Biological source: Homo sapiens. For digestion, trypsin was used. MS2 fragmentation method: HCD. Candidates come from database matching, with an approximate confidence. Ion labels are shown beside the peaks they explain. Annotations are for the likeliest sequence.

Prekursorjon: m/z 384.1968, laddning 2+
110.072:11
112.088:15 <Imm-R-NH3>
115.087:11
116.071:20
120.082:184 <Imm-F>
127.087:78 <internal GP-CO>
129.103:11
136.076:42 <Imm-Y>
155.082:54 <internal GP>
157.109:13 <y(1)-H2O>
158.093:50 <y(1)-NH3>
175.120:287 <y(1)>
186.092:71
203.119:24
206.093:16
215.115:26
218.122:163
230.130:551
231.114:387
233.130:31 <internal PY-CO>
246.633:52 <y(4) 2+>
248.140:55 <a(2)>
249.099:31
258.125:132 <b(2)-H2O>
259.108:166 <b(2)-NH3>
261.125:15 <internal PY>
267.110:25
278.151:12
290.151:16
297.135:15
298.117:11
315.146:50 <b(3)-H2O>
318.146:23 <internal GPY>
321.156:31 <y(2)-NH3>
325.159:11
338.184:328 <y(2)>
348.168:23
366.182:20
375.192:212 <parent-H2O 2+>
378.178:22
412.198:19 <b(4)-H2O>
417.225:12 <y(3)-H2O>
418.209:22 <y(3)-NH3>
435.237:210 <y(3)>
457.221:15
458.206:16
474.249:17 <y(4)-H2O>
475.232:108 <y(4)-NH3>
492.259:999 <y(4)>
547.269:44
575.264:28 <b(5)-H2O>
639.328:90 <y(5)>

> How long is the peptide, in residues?
The peptide is 6 residues long.

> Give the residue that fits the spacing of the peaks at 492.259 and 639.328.
The residue matching the gap of 147.069 is phenylalanine (F), residue mass 147.068.

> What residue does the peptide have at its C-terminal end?
Arginine (R).

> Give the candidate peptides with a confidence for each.
QFGPYR (0.99)

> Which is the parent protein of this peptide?
WD repeat-containing protein 46 (WDR46, O15213), residues 195 to 200.